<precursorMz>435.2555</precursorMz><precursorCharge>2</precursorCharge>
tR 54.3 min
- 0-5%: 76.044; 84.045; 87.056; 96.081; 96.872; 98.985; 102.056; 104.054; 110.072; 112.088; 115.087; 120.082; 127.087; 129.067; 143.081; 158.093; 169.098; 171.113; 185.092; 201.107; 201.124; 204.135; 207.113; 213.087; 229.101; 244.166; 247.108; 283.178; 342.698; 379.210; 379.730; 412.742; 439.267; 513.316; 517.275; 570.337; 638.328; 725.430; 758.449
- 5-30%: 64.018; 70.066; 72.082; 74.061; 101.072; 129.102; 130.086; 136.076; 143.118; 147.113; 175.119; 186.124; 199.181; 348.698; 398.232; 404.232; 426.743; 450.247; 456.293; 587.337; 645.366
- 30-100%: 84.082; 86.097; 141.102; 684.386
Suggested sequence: K(+57.02)PMPALR [leaning] or (+57.02)-KPMPALR [doubtful]
Positional isomers that this scan does not fully resolve.
Neutral mass: 868.496 Da
Matched peaks for the first candidate:
684.386,y6
86.097,L/I immonium
456.293,y4
175.119,y1
70.066,P immonium
587.337,y5
426.743,p-NH3²⁺
342.698,y6²⁺
158.093,y1-NH3
283.178,b2
439.267,y4-NH3
112.088,R-NH3 immonium
104.054,M immonium

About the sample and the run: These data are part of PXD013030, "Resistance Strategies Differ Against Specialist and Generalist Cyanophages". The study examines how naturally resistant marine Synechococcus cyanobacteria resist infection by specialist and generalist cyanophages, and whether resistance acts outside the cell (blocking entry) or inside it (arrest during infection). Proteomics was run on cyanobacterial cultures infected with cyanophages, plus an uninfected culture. Sample details: organism: Synechococcus; treatment: cyanophage infection. Digested with trypsin. The instrument was Q Exactive, and the fragmentation method was HCD.